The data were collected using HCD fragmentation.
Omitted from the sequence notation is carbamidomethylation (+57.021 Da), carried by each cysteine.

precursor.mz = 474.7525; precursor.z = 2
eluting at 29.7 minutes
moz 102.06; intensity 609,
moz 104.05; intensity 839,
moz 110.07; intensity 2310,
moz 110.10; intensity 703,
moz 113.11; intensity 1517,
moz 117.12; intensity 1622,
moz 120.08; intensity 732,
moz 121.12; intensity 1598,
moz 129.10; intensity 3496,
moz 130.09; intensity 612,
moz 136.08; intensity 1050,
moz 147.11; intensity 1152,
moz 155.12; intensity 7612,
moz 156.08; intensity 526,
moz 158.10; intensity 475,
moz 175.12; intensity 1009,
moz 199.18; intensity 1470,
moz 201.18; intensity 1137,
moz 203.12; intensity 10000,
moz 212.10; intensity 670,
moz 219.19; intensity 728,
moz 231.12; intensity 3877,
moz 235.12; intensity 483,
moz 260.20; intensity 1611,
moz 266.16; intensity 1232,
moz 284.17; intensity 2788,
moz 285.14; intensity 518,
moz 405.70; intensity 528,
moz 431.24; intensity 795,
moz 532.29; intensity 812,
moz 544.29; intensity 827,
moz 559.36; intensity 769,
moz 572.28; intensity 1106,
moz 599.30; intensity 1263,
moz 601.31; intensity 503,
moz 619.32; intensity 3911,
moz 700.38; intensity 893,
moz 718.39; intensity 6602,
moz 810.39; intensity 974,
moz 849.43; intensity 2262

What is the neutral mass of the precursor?
947.490 Da [(m/z − 1.00728) × 2].

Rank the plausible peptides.
VMVSTFHK
How sure: very high
Runners-up: none

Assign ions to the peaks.
immonium M at 104.05, immonium H at 110.07, immonium F at 120.08, y1-H2O at 129.10, y1-NH3 at 130.09, y1 at 147.11, a2 at 203.12, b2 at 231.12, y2-H2O at 266.16, y2 at 284.17, internal-FH at 285.14, y3 at 431.24, y4 at 532.29, y5-H2O at 601.31, y5 at 619.32, y6-H2O at 700.38, y6 at 718.39, y7 at 849.43

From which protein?
Protein S100-A4 (S100A4, P26447), residues 11 to 18.

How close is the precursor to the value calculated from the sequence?
By calculation the m/z is 474.7522, which means an error of +0.6 ppm.

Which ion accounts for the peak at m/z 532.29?
m/z 532.29 represents y4, namely the last 4 residues (TFHK), charge 1+.